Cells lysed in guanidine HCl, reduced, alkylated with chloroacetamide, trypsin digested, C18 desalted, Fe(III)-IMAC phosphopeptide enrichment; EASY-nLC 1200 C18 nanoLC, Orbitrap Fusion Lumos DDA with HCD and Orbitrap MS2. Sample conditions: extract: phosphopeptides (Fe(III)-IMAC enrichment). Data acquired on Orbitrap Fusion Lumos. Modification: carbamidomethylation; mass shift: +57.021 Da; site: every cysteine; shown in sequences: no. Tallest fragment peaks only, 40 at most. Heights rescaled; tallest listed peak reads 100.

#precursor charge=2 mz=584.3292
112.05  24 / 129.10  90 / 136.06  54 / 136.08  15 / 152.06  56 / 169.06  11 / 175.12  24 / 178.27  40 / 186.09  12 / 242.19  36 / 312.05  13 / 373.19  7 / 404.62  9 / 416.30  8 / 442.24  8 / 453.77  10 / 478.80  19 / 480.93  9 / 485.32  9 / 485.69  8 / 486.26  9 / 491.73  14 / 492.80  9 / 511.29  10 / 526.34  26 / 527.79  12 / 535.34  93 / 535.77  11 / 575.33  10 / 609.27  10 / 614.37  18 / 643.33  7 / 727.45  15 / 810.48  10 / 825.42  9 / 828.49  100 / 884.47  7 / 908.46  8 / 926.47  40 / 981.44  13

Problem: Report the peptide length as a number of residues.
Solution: The peptide is 9 residues long.

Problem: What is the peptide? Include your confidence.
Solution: LKTLES(+79.97)LKR (firm)

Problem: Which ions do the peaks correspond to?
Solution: 828.49 y7-H3PO4; 535.34 prec-H3PO4++; 926.47 y7; 242.19 b2; 175.12 y1; 478.80 y8-H3PO4++; 614.37 y5-H3PO4; 727.45 y6-H3PO4; 527.79 y8++; 575.33 prec-H2O++; 485.32 y4-H3PO4; 825.42 y6; 416.30 y3; 908.46 y7-H2O

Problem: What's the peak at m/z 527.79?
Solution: m/z 527.79 = y8++; the last 8 residues (KTLESLKR), charge 2+.

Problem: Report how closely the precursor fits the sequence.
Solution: The calculated m/z equals 584.3285; accordingly, the error equals +1.2 ppm.

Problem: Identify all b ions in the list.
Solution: b2.

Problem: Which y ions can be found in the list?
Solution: y1, y3, y6, y7 and y8.